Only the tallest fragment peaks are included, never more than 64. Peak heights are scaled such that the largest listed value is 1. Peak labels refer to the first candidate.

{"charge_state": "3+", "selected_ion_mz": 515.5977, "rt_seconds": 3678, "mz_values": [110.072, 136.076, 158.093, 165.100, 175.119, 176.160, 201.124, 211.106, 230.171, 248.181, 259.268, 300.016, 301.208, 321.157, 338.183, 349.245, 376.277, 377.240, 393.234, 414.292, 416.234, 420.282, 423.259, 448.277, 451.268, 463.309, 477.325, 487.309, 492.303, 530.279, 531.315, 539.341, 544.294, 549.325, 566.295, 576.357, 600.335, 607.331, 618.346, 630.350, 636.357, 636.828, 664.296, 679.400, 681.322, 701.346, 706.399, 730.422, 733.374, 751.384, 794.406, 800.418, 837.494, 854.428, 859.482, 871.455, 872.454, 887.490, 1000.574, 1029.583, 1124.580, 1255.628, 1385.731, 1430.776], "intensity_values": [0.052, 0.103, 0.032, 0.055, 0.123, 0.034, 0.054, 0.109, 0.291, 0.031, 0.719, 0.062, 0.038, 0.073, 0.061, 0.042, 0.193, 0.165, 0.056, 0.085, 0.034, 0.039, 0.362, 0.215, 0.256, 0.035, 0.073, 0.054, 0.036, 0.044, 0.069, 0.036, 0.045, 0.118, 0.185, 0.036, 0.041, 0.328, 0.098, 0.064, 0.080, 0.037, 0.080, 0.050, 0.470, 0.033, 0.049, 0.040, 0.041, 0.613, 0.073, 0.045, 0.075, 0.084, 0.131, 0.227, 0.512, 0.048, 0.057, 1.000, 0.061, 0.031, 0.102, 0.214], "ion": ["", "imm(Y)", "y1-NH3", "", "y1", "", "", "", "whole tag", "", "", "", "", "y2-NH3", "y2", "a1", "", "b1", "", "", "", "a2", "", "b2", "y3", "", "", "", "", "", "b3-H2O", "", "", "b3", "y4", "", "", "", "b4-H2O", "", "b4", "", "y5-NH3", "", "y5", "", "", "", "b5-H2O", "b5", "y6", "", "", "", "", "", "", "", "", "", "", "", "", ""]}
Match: [TMT6plex]-FATSDLN[Deamidated]DLYR
Estimated probability: 99%
Mods: a TMT 6/10/11-plex tag on the N-terminus and deamidation on N7
Chemical formula: C66[13C]4H106N15[15N]O23
Cleavages seen: 10 of 10
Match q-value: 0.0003
From protein: DNA-directed RNA polymerase subunit beta' (rpoC, P37871)
Protein's organism: Bacillus subtilis
Observed mass: 1543.771 Da
Order not shown by the fragments: none

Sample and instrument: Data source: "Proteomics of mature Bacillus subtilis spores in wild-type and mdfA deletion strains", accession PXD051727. Organism(s): Bacillus subtilis PY79. Digestion of the proteins employed trypsin. For these measurements the instrument was Orbitrap Fusion.